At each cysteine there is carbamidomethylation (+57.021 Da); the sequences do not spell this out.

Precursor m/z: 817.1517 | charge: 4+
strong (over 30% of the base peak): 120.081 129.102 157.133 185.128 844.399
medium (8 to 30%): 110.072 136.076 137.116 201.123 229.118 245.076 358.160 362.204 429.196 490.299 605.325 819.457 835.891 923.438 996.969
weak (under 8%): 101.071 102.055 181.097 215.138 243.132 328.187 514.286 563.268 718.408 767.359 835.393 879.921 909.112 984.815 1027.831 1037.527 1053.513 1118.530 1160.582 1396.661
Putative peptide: ALEDLVDFKELFSAPGHTEESMTIDKNTK, confident, 99%
PTMs: none; Chemical formula: C143H225N35O50S; Precursor error: -2.5 ppm; Matched intensity: 89%; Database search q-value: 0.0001; From protein: Proliferation marker protein Ki-67 (MKI67, P46013); Taxon: Homo sapiens; Observed mass: 3264.578 Da; Order not fixed by the main ion series: A1-L2, L5-E10, P15-G16, T18-E20, S21-M22, N27-K29
Explained peaks: [(362.204, "y3"), (490.299, "y4"), (605.325, "y5"), (718.408, "y6"), (819.457, "y7"), (1037.527, "y9"), (1396.661, "y12"), (767.359, "y13 2+"), (844.399, "y15 2+"), (563.268, "y15 3+"), (879.921, "y16 2+"), (923.438, "y17 2+"), (996.969, "y18 2+"), (1053.513, "y19 2+"), (984.815, "y26 3+"), (1027.831, "y27 3+"), (185.128, "b2"), (429.196, "b4"), (1160.582, "b10"), (129.102, "y1-H2O"), (835.393, "y15-H2O 2+"), (835.891, "y15-NH3 2+"), (157.133, "a2"), (201.123, "int(DL-CO)"), (215.138, "int(TI)"), (229.118, "int(DL)"), (243.132, "int(LE)"), (245.076, "int(ED)"), (328.187, "int(DLV)"), (358.160, "int(LED)"), (102.055, "imm. E"), (110.072, "imm. H"), (120.081, "imm. F")]

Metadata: Sample: Homo sapiens. Sample conditions: strain: HEK293T; material: nuclear extract pull-down; extract: mononucleosome pull-down, in-gel digest; bait: H2AK119ub1 mononucleosome and unmodified H2A mononucleosome mixed. Digestion was done with trypsin. Instrument: Q Exactive (fragmentation by HCD).